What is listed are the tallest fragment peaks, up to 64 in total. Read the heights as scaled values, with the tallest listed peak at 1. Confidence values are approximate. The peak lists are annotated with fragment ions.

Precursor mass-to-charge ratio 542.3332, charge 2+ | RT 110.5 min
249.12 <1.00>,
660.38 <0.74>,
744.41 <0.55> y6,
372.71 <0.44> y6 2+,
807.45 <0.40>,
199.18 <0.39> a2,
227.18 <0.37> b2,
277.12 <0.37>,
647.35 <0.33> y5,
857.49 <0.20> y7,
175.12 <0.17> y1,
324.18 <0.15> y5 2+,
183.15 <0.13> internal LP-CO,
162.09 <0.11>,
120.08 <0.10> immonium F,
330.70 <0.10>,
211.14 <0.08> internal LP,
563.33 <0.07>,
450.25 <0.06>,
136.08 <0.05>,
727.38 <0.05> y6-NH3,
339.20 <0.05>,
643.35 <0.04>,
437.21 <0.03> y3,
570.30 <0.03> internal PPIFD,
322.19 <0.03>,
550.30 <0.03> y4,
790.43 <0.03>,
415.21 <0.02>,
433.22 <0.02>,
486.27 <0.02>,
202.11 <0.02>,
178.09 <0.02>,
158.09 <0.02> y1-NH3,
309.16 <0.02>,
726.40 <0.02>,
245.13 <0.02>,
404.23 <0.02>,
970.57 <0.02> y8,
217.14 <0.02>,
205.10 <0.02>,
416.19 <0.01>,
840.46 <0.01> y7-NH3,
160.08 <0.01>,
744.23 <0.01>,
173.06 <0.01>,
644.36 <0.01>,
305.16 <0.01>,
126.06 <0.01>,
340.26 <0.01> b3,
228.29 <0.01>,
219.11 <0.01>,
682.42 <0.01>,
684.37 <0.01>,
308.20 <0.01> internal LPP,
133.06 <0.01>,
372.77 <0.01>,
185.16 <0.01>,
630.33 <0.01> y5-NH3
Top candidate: LILPPIFDR - 99%
Elemental formula: C53H86N12O12
Calculated monoisotopic mass: 1082.6488 Da
Mass error: +2.8 ppm
Backbone bonds with an ion: 7 of 8
Protein match: Monocarboxylate transporter (A0A8R2C6Z2)
Location: 435-443
Protein's organism: Bombyx mori
Precursor neutral mass: 1082.652 Da

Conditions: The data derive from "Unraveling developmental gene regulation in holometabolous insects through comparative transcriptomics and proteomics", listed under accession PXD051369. Sample: Bombyx mori. Conditions of this sample: material: whole animal; time: pupa, day 3 post-pupation; stage: pupa. Proteins were subjected to digestion with trypsin. The fragmentation method was HCD, and the measurements were made on Orbitrap Exploris 480.